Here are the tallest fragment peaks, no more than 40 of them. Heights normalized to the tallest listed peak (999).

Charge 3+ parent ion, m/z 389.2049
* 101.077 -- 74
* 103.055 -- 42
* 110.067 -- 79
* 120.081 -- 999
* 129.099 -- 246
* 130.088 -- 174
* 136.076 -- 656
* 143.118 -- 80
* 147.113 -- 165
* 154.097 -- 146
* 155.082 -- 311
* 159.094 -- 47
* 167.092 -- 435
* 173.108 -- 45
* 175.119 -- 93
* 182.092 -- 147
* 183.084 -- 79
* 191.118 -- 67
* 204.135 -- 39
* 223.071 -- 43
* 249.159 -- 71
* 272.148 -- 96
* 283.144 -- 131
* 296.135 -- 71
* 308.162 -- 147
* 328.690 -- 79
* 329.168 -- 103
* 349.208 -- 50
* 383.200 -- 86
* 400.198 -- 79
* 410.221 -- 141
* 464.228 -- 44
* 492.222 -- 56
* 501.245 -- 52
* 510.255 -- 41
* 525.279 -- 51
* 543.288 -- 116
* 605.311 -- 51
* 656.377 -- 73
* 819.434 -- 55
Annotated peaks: 147.113 [y1 +K]; 349.208 [y3 +TT]; 543.288 [y4 +H(+57.02)]; 272.148 [y4^2+]; 656.377 [y5 +L]; 328.690 [y5^2+]; 819.434 [y6 +Y]; 410.221 [y6^2+]; 510.255 [b8^2+]; 130.088 [y1-NH3]; 525.279 [y4-H2O]; 182.092 [b2-H2O]; 492.222 [b4-H2O]; 605.311 [b5-H2O]; 400.198 [b6-H2O^2+]; 501.245 [b8-H2O^2+]; 383.200 [prec-H2O^3+]; 296.135 [H(+57.02)T internal]; 120.081 [imm(F)]; 136.076 [imm(Y)]
Top hit: QAFYLH(+57.02)TTK
P(correct): 90%
Precursor error: +0.1 ppm; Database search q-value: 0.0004; Taxon: Homo sapiens; Neutral mass: 1164.593 Da; Order not fixed by the main ion series: Q1-F3

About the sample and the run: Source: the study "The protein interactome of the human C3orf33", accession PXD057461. Sample origin: Homo sapiens. The sample: strain: U2OS; material: cells; genotype: stable expression of 3xFlag-tagged C3orf33; treatment: anti-Flag affinity purification; medium: DMEM high glucose with 10% FBS; extract: anti-Flag bead eluate (3xFlag peptide competition). Enzyme: trypsin. MS/MS acquired on Q Exactive.